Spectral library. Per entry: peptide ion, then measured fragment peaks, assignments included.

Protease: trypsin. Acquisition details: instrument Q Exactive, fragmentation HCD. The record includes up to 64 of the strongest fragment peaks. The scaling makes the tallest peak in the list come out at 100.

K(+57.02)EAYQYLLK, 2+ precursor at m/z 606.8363
picco 101.0716 int. 16 = imm Q
picco 102.0556 int. 8 = imm E
picco 110.0719 int. 37
picco 120.0811 int. 34
picco 129.1026 int. 54 = y1-H2O
picco 130.0867 int. 52 = y1-NH3
picco 136.0761 int. 92 = imm Y
picco 141.1025 int. 100
picco 143.1181 int. 6
picco 146.0609 int. 8
picco 147.1131 int. 93 = y1
picco 156.0770 int. 5
picco 169.0975 int. 16
picco 175.1192 int. 19
picco 185.1281 int. 7
picco 185.1655 int. 20
picco 186.1240 int. 6
picco 201.1232 int. 6
picco 216.0973 int. 5
picco 241.1183 int. 7
picco 249.1599 int. 6
picco 260.1981 int. 64 = y2
picco 270.1462 int. 6
picco 280.1304 int. 5
picco 292.0964 int. 7
picco 292.1292 int. 12 = YQ internal
picco 298.1413 int. 6 = b2-NH3
picco 301.4845 int. 19
picco 301.5264 int. 12
picco 315.1674 int. 18 = b2
picco 339.1682 int. 5 = b5^2
picco 373.2814 int. 8 = y3
picco 420.6997 int. 7 = b6^2
picco 453.7612 int. 7
picco 477.2434 int. 5 = b7^2
picco 500.7642 int. 7
picco 521.2721 int. 5
picco 526.2410 int. 16
picco 536.3453 int. 8 = y4
picco 569.8104 int. 14
picco 570.3134 int. 17
picco 575.8111 int. 20
picco 576.3055 int. 5
picco 584.3198 int. 8
picco 639.3192 int. 6
picco 644.4325 int. 7
picco 660.3110 int. 5
picco 673.3298 int. 14
picco 675.3232 int. 5
picco 677.3268 int. 46 = b5
picco 766.3499 int. 6
picco 801.3859 int. 5
picco 812.3989 int. 13 = a6
picco 823.3698 int. 6 = b6-NH3
picco 827.4706 int. 14 = y6
picco 840.3875 int. 46 = b6
picco 872.4255 int. 5
picco 898.5038 int. 59 = y7
picco 925.4871 int. 6
picco 937.4614 int. 7
picco 953.4719 int. 46 = b7
picco 1000.4800 int. 8
picco 1027.5419 int. 35 = y8
picco 1066.5630 int. 7 = b8
Certainty: 90%